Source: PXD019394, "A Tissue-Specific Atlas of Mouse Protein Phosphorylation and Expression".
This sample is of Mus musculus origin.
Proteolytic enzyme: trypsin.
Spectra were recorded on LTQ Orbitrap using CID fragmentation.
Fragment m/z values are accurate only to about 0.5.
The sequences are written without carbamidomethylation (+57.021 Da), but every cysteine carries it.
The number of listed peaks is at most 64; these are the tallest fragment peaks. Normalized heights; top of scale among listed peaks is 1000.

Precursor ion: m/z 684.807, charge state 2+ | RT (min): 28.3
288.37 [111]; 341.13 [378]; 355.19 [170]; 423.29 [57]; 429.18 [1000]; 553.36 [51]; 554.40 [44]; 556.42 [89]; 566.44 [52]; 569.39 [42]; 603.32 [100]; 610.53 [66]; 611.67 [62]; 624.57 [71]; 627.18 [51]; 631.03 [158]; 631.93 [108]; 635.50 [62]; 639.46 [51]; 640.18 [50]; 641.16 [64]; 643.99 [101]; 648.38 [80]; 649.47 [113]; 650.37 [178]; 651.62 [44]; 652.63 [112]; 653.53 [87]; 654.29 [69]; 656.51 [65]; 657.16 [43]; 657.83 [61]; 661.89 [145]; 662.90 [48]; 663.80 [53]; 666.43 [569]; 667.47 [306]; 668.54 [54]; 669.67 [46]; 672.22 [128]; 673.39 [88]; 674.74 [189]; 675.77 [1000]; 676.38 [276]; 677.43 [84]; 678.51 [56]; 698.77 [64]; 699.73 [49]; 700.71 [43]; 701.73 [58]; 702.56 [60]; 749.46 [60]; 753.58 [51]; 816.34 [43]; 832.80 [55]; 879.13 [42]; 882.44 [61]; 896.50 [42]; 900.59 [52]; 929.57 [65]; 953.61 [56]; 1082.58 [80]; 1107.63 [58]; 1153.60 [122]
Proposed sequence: QETNM[+15.9949]VNLM[+15.9949]EK
Match confidence: high, 90%
Formula: C54H93N15O22S2
Calculated monoisotopic mass: 1367.6061 Da
Explained intensity: 25%
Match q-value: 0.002
Observed mass: 1367.599 Da
Annotated peaks: 675.77 prec-H2O^2+ | 341.13 b3-H2O | 650.37 y5 | 603.32 b5-NH3 | 556.42 y9^2+ | 749.46 y6 | 423.29 y3 | 816.34 b7-NH3 | 896.50 y7